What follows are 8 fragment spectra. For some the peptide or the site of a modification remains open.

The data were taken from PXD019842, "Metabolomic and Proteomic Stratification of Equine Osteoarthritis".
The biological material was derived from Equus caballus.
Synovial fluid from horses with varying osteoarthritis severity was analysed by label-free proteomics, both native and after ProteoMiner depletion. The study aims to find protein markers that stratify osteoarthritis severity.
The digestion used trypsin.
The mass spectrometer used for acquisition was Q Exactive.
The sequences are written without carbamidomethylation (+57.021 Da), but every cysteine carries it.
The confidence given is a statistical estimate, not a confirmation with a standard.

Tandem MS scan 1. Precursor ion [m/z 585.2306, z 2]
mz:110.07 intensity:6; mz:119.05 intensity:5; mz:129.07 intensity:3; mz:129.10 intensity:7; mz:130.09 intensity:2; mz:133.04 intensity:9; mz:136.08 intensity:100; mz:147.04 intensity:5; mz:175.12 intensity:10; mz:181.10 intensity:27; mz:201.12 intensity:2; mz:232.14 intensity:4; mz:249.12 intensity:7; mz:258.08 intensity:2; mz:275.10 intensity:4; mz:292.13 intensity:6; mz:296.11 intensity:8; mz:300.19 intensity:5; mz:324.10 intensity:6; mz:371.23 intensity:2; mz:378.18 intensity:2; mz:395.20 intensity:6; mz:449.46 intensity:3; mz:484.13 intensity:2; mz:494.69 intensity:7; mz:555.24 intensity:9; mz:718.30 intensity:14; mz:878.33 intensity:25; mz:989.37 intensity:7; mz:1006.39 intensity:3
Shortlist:
1. YQCYCYGR [very strong, 99%]
Calculated mass: 1168.4430 Da
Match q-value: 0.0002
Neutral mass: 1168.447 Da
Interpreted peaks: {"Imm-C(cam)": 133.04, "Imm-Y": 136.08, "y1": 175.12, "y2": 232.14, "b2-NH3": 275.10, "b2": 292.13, "CY-CO internal": 296.11, "CY internal": 324.10, "y3-NH3": 378.18, "y3": 395.20, "CYC internal": 484.13, "y4": 555.24, "y5": 718.30, "y6": 878.33, "y7-NH3": 989.37, "y7": 1006.39}

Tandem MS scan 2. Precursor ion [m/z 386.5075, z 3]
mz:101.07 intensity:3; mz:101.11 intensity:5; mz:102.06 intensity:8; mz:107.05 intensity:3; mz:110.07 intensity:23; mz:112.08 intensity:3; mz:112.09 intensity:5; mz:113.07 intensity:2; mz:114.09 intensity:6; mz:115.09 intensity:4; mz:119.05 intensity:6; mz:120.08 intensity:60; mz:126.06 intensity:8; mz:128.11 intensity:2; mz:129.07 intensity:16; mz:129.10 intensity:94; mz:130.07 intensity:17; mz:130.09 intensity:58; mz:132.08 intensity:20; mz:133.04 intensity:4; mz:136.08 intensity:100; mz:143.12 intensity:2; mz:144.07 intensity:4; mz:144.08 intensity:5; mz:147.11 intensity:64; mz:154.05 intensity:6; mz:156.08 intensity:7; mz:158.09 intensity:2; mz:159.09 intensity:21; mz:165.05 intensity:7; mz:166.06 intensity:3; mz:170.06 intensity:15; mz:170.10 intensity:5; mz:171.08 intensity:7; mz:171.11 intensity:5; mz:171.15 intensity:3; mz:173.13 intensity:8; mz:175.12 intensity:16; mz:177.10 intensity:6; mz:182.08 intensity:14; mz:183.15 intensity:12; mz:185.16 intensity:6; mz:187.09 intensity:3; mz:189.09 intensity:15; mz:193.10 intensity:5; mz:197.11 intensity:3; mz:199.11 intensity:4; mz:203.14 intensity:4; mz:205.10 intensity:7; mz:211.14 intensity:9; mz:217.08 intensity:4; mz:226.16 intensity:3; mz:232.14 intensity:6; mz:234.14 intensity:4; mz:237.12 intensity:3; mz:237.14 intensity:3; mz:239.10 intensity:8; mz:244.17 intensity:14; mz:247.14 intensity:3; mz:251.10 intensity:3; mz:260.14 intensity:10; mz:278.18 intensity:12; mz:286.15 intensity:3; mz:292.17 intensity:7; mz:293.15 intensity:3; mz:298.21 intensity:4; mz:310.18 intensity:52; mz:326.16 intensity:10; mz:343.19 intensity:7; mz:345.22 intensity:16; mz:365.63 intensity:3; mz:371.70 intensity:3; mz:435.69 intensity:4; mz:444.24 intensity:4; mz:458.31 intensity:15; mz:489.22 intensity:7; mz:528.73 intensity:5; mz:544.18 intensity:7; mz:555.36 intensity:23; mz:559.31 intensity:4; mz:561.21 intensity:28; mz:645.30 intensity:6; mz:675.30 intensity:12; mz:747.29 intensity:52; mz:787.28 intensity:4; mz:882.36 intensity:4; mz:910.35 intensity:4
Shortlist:
1. TWRECDYK [very strong, 98%]
Calculated mass: 1156.4971 Da
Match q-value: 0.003
Neutral mass: 1156.501 Da
Interpreted peaks: {"Imm-K": 101.11, "Imm-E": 102.06, "Imm-R-NH3": 112.09, "y1-H2O": 129.10, "y1-NH3": 130.09, "Imm-C(cam)": 133.04, "Imm-Y": 136.08, "y1": 147.11, "Imm-W": 159.09, "a2": 260.14, "y2-H2O": 292.17, "y2-NH3": 293.15, "y2": 310.18, "y6++": 435.69, "b3": 444.24, "y7++": 528.73, "RECD internal": 561.21}

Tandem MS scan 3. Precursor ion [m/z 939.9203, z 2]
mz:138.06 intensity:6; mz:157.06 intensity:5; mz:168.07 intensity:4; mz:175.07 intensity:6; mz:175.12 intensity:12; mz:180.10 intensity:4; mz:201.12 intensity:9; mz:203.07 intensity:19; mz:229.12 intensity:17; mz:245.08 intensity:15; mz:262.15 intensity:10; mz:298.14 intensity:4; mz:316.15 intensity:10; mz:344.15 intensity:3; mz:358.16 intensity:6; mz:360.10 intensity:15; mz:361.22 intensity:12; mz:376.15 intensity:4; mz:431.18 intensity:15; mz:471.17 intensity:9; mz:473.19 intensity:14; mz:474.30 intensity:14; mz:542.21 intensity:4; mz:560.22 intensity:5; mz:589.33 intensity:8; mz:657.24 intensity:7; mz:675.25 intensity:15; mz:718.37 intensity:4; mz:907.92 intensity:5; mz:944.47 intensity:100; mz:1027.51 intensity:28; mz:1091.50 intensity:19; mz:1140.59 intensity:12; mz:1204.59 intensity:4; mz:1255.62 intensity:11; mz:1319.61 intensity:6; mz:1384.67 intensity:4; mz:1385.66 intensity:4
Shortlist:
1. SDLDEDIM[Oxidation]PEEDIVSR [very strong, 99%]
Calculated mass: 1877.8201 Da
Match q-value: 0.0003
Neutral mass: 1877.826 Da
Interpreted peaks: {"a2": 175.07, "y1": 175.12, "DL-CO internal": 201.12, "b2": 203.07, "DL internal": 229.12, "DE internal": 245.08, "y2": 262.15, "b3-H2O": 298.14, "b3": 316.15, "DLD internal": 344.15, "LDE internal": 358.16, "DED internal": 360.10, "y3": 361.22, "DIM[Oxidation] internal": 376.15, "b4": 431.18, "PEED internal": 471.17, "DLDE internal": 473.19, "y4": 474.30, "b5-H2O": 542.21, "b5": 560.22, "y5": 589.33, "b6-H2O": 657.24, "b6": 675.25, "y6": 718.37, "precursor-CH4SO++": 907.92, "y8": 944.47, "y9-CH4SO": 1027.51, "y9": 1091.50, "y10-CH4SO": 1140.59, "y10": 1204.59, "y11-CH4SO": 1255.62, "y11": 1319.61}

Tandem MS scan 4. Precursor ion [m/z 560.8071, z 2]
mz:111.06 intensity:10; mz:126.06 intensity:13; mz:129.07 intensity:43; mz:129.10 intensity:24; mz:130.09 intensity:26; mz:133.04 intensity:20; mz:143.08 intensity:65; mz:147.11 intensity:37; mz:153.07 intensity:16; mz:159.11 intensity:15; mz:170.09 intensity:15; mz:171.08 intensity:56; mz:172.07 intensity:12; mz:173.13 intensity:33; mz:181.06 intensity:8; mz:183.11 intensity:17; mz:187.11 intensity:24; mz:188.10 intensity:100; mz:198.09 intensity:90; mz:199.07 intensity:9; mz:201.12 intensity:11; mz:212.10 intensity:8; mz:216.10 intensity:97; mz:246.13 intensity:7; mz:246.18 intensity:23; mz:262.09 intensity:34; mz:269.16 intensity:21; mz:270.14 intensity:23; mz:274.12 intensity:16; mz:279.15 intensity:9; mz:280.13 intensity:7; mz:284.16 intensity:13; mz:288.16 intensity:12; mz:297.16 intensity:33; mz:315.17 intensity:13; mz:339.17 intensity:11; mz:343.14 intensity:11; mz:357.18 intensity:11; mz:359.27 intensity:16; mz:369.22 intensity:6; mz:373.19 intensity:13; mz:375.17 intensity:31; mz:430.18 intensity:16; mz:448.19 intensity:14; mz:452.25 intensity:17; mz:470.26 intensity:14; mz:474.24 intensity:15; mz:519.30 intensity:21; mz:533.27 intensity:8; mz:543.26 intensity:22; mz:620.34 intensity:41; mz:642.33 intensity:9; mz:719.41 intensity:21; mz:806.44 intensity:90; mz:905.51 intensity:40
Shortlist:
1. NTVSVTCLVK [very strong, 99%]
Calculated mass: 1119.5958 Da
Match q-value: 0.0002
Neutral mass: 1119.600 Da
Interpreted peaks: {"y1-H2O": 129.10, "y1-NH3": 130.09, "Imm-C(cam)": 133.04, "y1": 147.11, "VS-CO internal": 159.11, "TV-CO internal": 173.13, "TV-H2O internal": 183.11, "VS internal": 187.11, "a2": 188.10, "b2-H2O": 198.09, "b2-NH3": 199.07, "TV internal": 201.12, "b2": 216.10, "CL-CO internal": 246.13, "y2": 246.18, "TC internal": 262.09, "TVS-H2O internal": 270.14, "CL internal": 274.12, "TVS internal": 288.16, "b3-H2O": 297.16, "b3": 315.17, "y3": 359.27, "CLV internal": 373.19, "TCL internal": 375.17, "SVTC internal": 448.19, "VTCL internal": 474.24, "y4": 519.30, "y5": 620.34, "y6": 719.41, "y7": 806.44, "y8": 905.51}

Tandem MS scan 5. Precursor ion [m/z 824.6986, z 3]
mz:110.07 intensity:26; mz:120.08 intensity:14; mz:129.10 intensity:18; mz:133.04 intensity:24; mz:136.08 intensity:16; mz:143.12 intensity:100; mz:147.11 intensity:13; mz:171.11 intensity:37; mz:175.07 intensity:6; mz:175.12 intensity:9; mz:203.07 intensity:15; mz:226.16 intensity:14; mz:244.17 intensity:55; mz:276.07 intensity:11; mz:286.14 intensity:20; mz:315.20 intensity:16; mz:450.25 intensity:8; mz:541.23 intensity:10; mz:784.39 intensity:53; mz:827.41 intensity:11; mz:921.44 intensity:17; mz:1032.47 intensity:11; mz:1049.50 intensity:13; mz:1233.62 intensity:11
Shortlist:
1. GIDSCDGDSGGAFAIQHPNEEAPK [strong, 90%]
Calculated mass: 2471.0659 Da
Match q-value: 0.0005
Neutral mass: 2471.074 Da
Interpreted peaks: {"Imm-H": 110.07, "Imm-F": 120.08, "y1-H2O": 129.10, "Imm-C(cam)": 133.04, "a2": 143.12, "y1": 147.11, "b2": 171.11, "DS-CO internal": 175.07, "DS internal": 203.07, "y2-H2O": 226.16, "y2": 244.17, "CD internal": 276.07, "b3": 286.14, "y3": 315.20, "AIQH internal": 450.25, "PNEEA internal": 541.23, "y7": 784.39, "y8": 921.44, "y9-NH3": 1032.47, "y9": 1049.50, "y11": 1233.62}

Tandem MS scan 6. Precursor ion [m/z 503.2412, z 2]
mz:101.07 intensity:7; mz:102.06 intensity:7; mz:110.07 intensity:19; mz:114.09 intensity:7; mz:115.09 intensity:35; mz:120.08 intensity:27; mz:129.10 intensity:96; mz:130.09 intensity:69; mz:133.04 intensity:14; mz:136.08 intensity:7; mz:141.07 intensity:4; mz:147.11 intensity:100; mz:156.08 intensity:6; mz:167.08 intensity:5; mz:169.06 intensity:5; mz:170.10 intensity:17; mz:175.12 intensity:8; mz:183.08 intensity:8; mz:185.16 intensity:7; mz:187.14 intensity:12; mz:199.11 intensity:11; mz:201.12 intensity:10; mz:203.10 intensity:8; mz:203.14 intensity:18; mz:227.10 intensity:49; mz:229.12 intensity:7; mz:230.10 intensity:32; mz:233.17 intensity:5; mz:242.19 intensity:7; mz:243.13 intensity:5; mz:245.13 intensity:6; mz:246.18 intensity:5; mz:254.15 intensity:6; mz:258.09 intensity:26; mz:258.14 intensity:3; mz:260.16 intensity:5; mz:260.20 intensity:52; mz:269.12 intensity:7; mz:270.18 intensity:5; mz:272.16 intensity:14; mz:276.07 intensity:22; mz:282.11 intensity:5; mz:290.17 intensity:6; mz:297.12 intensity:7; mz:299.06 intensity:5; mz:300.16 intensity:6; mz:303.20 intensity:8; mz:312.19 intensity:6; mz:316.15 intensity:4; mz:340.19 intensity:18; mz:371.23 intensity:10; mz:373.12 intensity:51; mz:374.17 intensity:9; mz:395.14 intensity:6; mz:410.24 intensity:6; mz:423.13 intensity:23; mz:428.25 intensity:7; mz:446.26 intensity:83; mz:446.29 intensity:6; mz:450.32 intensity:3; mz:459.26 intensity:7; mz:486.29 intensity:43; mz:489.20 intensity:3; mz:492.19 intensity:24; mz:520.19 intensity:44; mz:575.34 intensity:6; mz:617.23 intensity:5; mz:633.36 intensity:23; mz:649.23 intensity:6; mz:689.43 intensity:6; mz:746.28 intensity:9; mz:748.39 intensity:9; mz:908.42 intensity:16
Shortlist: unassigned
Neutral mass: 1004.468 Da

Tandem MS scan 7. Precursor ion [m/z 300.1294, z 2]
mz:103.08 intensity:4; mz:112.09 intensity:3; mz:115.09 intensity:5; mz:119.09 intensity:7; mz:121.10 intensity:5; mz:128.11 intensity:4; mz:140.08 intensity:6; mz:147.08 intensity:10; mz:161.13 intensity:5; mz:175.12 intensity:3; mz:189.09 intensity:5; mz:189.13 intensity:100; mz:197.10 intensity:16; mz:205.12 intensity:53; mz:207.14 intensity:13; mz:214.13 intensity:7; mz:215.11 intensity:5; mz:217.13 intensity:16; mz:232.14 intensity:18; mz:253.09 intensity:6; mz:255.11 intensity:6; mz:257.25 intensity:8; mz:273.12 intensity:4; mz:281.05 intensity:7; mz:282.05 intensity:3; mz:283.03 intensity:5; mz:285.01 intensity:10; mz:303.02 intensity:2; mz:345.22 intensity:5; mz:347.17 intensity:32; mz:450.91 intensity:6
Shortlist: no reliable match
Neutral mass: 598.244 Da

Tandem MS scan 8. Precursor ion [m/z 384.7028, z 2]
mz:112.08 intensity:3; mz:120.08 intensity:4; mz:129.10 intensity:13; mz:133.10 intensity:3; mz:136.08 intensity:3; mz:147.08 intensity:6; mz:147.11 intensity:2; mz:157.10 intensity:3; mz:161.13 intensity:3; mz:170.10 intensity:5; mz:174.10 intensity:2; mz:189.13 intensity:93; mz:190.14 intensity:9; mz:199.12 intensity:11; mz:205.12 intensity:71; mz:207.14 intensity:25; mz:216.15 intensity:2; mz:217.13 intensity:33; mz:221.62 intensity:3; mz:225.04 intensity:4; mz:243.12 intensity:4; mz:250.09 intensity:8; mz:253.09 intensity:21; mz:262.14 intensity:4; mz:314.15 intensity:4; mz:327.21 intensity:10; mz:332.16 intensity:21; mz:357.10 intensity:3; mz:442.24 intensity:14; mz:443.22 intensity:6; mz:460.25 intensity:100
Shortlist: no confident match
Neutral mass: 767.391 Da